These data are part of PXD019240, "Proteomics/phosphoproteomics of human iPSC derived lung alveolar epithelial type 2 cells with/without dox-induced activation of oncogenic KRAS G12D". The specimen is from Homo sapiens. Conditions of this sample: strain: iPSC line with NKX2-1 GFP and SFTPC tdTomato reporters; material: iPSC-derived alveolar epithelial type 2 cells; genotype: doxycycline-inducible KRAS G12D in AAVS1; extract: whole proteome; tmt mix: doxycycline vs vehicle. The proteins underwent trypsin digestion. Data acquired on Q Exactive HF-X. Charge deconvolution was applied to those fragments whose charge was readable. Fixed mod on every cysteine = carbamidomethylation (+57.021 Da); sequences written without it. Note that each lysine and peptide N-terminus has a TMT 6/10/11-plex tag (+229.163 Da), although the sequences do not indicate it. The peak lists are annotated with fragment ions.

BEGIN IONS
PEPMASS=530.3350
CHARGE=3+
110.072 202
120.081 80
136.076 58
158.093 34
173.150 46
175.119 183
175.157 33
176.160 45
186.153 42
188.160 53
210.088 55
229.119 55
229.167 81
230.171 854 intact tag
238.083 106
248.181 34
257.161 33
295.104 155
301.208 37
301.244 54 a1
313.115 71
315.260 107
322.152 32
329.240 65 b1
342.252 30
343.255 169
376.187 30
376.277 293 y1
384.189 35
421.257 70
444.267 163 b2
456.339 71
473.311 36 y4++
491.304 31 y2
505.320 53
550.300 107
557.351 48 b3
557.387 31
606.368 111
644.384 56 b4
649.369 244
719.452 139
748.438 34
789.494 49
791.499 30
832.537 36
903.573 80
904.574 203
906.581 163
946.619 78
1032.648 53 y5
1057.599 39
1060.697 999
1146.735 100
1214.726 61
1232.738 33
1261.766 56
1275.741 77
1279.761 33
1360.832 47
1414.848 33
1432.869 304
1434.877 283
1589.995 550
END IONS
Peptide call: VDLSPKDK
Match confidence: 90%
Other contenders: none in contention
Elemental formula: C63[13C]12H128N13[15N]3O20
Precursor mass error: +1.7 ppm
Intensity explained: 22%
Cleavages seen: 6 of 7
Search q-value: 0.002
Protein: Protein disulfide-isomerase A5 (PDIA5, Q14554)
Organism: Homo sapiens
Observed mass: 1587.983 Da
Stretches of unproven order: P5-K6